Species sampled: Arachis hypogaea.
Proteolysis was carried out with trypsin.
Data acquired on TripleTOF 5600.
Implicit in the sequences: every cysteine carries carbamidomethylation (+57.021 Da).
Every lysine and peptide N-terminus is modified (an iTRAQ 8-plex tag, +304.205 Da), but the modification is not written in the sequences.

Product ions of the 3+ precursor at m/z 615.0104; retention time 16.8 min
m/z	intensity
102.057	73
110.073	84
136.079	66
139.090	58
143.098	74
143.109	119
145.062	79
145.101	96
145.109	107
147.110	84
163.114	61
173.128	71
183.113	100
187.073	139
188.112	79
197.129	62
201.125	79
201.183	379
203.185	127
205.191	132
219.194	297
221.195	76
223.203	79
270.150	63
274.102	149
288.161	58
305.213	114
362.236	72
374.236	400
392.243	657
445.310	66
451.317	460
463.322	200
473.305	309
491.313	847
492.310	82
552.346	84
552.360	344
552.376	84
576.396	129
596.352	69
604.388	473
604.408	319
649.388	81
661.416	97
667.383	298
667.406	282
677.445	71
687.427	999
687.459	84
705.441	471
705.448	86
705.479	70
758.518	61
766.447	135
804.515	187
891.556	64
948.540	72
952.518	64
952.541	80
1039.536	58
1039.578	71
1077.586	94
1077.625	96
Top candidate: SVLTVSGEVDTK (confidence 0.99)
Molecular formula: C66[13C]14H139N19[15N]2O27; Calculated mass: 1842.0560 Da; Precursor error: -25.3 ppm; Organism: Arachis hypogaea; Precursor neutral mass: 1842.009 Da; Stretches of unproven order: G7-E8
Ion assignments:
| m/z | ion |
|---|---|
| 173.128 | int(TV-CO) |
| 183.113 | int(TV-H2O) |
| 187.073 | int(GE) |
| 201.125 | int(TV) |
| 274.102 | int(SGE) |
| 305.213 | intact tag |
| 392.243 | b1 |
| 451.317 | y1 |
| 463.322 | a2 |
| 473.305 | b2-H2O |
| 491.313 | b2 |
| 552.360 | y2 |
| 576.396 | a3 |
| 604.388 | b3 |
| 649.388 | y3-H2O |
| 667.383 | y3 |
| 677.445 | a4 |
| 687.427 | b4-H2O |
| 705.448 | b4 |
| 766.447 | y4 |
| 804.515 | b5 |
| 891.556 | b6 |
| 952.518 | y6 |
| 1039.578 | y7 |
| 1077.625 | b8 |